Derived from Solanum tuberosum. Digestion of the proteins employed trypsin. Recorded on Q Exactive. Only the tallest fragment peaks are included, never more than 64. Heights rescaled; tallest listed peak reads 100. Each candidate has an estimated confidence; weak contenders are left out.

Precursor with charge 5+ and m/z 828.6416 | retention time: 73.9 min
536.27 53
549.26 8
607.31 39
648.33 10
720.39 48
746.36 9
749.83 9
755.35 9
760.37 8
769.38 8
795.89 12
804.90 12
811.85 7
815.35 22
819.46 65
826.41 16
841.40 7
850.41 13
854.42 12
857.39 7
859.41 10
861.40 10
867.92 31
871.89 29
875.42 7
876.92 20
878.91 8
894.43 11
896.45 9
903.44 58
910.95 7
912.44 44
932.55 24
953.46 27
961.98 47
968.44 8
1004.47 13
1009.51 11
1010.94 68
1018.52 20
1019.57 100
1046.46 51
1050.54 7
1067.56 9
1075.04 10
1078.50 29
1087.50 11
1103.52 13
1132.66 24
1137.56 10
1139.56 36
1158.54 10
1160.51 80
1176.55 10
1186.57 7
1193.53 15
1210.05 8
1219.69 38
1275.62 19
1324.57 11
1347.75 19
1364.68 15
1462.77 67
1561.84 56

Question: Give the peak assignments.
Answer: 536.27 y4+, 607.31 y5+ +A, 720.39 y6+ +L, 819.46 y7+ +V, 932.55 y8+ +I, 1019.57 y9+ +S, 1132.66 y10+ +I, 1219.69 y11+ +S, 1347.75 y12+ +Q, 1462.77 y13+ +D, 1561.84 y14+ +V, 549.26 b5+, 648.33 b6+ +V, 896.45 b8+ +TF, 1364.68 b12+, 826.41 b15++ +SAE, 876.92 b16++ +T, 912.44 b17++ +A, 961.98 b18++ +V, 1018.52 b19++ +L, 867.92 b16-H2O++, 903.44 b17-H2O++, 953.46 b18-NH3++, 1009.51 b19-H2O++

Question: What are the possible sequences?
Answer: SQVAYVTFKDPQSAETAVLLSGATIVDQSISIVLAPEYK
Confidence: 0.99

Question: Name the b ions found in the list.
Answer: b5, b6, b8, b12, b15, b16, b17, b18 and b19.

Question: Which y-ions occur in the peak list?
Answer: y4, y5, y6, y7, y8, y9, y10, y11, y12, y13 and y14.